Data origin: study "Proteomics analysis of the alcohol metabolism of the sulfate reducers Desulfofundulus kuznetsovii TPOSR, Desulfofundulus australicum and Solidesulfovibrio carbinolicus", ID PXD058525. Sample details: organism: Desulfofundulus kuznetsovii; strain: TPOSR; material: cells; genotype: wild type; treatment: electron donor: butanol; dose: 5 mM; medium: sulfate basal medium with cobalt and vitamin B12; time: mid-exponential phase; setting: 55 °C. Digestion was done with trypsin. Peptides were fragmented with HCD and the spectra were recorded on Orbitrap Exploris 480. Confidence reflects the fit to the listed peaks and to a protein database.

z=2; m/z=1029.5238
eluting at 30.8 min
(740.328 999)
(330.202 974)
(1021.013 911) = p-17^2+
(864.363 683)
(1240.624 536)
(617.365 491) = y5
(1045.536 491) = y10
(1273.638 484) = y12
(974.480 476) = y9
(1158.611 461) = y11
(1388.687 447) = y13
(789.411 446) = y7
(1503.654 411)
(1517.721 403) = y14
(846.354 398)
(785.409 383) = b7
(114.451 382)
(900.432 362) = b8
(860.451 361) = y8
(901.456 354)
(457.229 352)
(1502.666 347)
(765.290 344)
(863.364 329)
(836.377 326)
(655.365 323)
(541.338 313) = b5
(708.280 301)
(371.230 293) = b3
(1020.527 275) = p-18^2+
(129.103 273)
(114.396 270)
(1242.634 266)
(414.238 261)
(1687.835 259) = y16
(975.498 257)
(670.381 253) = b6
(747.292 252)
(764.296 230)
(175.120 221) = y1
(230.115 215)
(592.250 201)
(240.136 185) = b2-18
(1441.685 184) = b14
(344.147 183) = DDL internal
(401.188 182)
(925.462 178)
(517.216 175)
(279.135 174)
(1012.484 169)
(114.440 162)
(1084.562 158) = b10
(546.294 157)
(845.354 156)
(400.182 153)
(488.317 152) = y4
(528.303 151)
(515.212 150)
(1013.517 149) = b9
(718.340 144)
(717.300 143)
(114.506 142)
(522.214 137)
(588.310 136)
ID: KELGLEDDLANAGDELTVR (secure)
PTMs: none; Elemental formula: C86H144N24O34; Monoisotopic mass: 2057.0277 Da; Precursor mass error: +2.6 ppm; Explained intensity: 41%; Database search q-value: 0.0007; Measured neutral mass: 2057.033 Da